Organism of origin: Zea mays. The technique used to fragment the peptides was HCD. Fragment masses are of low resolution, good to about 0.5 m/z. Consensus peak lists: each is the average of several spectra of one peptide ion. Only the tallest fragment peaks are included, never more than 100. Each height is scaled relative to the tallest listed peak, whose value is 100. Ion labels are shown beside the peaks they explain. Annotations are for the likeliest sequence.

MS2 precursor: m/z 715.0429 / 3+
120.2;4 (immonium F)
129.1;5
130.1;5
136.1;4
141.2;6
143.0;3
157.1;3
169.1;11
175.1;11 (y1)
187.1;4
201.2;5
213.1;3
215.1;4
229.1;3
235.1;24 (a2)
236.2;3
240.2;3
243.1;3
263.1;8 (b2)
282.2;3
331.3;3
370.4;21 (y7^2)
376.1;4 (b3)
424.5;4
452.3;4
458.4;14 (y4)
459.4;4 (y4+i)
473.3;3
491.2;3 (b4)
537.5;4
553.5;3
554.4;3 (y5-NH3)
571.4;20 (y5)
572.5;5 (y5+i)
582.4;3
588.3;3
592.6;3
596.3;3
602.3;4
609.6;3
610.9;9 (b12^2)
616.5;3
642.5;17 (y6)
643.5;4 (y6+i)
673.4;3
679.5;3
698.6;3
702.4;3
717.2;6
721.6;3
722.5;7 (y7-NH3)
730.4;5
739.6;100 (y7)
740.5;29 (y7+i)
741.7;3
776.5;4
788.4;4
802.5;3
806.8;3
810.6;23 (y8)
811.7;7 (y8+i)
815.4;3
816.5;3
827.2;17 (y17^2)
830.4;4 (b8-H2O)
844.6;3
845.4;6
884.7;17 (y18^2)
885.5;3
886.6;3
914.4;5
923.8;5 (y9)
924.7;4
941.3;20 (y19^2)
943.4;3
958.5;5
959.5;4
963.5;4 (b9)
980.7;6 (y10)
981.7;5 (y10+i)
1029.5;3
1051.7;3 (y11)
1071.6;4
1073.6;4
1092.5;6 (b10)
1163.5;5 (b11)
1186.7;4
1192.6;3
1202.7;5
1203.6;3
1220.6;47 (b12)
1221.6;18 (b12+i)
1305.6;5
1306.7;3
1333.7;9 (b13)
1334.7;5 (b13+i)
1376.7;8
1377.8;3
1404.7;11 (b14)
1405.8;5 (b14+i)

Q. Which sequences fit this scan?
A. DFLDGSRGDEAGLAPALGLLR (99%)

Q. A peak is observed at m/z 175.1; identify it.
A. The ion observed at m/z 175.1 is y1. It represents the last residue (R), charge 1+.

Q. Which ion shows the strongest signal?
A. mz=739.6; ion=y7; description=the last 7 residues (PALGLLR), charge 1+